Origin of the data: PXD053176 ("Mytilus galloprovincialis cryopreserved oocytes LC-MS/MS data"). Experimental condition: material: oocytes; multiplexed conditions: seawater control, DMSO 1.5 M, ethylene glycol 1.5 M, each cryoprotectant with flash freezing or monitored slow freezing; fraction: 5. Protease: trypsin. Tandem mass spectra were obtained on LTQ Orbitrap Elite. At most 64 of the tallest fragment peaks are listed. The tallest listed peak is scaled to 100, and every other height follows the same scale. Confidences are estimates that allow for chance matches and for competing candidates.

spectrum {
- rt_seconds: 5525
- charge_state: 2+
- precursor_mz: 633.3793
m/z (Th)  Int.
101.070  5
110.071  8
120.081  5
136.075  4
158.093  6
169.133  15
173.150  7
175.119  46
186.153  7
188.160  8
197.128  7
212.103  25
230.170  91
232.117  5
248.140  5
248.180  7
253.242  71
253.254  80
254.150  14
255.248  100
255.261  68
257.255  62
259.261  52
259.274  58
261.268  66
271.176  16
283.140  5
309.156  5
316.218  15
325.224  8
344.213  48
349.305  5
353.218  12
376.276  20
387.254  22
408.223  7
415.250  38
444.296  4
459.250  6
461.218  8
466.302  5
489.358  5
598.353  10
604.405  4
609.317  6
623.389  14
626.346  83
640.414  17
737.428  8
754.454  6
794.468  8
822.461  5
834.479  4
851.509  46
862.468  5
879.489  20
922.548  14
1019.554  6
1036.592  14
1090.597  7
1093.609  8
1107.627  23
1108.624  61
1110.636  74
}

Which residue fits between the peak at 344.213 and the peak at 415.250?
It works out to 71.037, which fits alanine (A) (residue mass 71.037).

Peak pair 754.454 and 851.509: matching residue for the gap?
Delta = 97.055; match: proline (P) (residue mass 97.053).

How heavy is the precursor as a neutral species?
Multiplying (m/z − 1.00728) by 2 gives a neutral mass of 1264.744 Da.

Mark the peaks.
175.119,y1 +R
444.296,y4 +GVL
640.414,y6 +PV
754.454,y7 +N
851.509,y8 +P
922.548,y9 +A
344.213,b1 +(+229.16)-N
415.250,b2 +A
626.346,b4 +PN
822.461,b6 +PV
879.489,b7 +G
158.093,y1-NH3
271.176,y2-NH3
623.389,y6-NH3
737.428,y7-NH3
834.479,y8-NH3
609.317,b4-NH3
862.468,b7-NH3
316.218,a1
387.254,a2
598.353,a4
794.468,a6
254.150,PVG internal
283.140,APN internal
309.156,PNP internal
353.218,PVGV internal
408.223,PNPV internal
466.302,PVGVL internal
230.170,whole tag

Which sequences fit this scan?
(+229.16)-NAPNPVGVLR (0.99)

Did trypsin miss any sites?
No, none.

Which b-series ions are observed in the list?
b1, b2, b4, b6 and b7.

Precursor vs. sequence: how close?
A theoretical m/z of 633.3800 puts the error at -1.1 ppm.

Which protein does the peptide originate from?
Xanthine dehydrogenase/oxidase (MGAL_10B071806, A0A8B6E8Z4), residues 1252 to 1261 (not unique: other genes encoding it, 2).